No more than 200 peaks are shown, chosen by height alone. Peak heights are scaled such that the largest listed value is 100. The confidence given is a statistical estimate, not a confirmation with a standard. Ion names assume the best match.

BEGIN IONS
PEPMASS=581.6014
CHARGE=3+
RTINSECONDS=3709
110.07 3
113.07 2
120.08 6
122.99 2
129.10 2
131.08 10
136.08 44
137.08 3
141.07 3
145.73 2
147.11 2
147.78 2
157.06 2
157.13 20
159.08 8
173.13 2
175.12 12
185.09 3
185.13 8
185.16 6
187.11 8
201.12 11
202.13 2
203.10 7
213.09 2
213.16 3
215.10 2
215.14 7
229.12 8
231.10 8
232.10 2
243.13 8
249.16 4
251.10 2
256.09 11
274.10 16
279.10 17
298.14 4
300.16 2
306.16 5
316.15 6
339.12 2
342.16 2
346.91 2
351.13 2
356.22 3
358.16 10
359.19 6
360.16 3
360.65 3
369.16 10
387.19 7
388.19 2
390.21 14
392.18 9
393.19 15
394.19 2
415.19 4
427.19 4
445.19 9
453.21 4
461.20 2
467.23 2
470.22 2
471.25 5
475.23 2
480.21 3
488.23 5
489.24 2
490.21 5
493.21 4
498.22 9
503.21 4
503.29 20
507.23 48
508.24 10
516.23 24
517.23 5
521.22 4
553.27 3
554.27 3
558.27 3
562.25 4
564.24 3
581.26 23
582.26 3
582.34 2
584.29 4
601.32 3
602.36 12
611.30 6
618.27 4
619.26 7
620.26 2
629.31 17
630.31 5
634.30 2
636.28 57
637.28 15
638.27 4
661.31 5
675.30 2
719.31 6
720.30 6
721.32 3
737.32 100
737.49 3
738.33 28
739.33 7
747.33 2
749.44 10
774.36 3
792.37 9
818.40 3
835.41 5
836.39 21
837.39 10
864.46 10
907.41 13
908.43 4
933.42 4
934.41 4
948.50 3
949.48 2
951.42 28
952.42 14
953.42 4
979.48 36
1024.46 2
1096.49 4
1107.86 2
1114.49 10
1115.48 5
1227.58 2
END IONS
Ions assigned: y1 = 175.12, y2 = 306.16, y3 = 393.19, y4 = 507.23, y5 = 636.28, y6 = 737.32, y6++ = 369.16, y7 = 836.39, y8 = 951.42, y9 = 1114.49, b2 = 159.08, b3 = 274.10, b4 = 387.19, b5 = 516.23, b6 = 629.31, b7 = 792.37, b8 = 907.41, y4-NH3 = 490.21, y5-H2O = 618.27, y6-H2O = 719.31, y6-NH3 = 720.30, y6-H2O++ = 360.16, y6-NH3++ = 360.65, y8-H2O = 933.42, b2-H2O = 141.07, b3-H2O = 256.09, b5-H2O = 498.22, b6-H2O = 611.30, b7-H2O = 774.36, a2 = 131.08, a4 = 359.19, a5 = 488.23, internal-VT-CO = 173.13, internal-DV-CO = 187.11, internal-VT = 201.12, internal-TE-CO = 203.10, internal-TE-H2O = 213.09, internal-DV = 215.10, internal-LE-CO = 215.14, internal-DL = 229.12, internal-TE = 231.10, internal-LE = 243.13, internal-YD-CO = 251.10, internal-YD = 279.10, internal-SDL-H2O = 298.14, internal-SDL = 316.15, internal-LEL = 356.22, internal-LYD = 392.18, internal-SDLE = 445.19, internal-DLEL = 471.25, internal-ELYD = 521.22, imm Y = 136.08, imm Y isotope = 137.08, internal-VT isotope = 202.13, b4 isotope = 388.19, y3 isotope = 394.19, a5 isotope = 489.24, y4 isotope = 508.24, b5 isotope = 517.23, b6 isotope = 630.31, y5 isotope = 637.28, y6 isotope = 738.33, y6 2nd isotope = 739.33, y7 isotope = 837.39, y8 isotope = 952.42, y8 2nd isotope = 953.42, y9 isotope = 1115.48
Leading candidate: ASDLELYDVTENSMR
How sure: 0.99
PTMs: none | Mass error: -0.3 ppm | Matched intensity: 70% | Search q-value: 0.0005 | Taxon: Rattus norvegicus | Precursor neutral mass: 1741.782 Da | Order taken from the database: A1-S2

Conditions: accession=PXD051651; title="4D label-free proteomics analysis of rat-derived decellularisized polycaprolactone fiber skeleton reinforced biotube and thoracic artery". Sample: Rattus norvegicus. Sample conditions: material: decellularized polycaprolactone fiber reinforced biotube. Cleavage enzyme: trypsin. Acquisition: HCD on Orbitrap Fusion.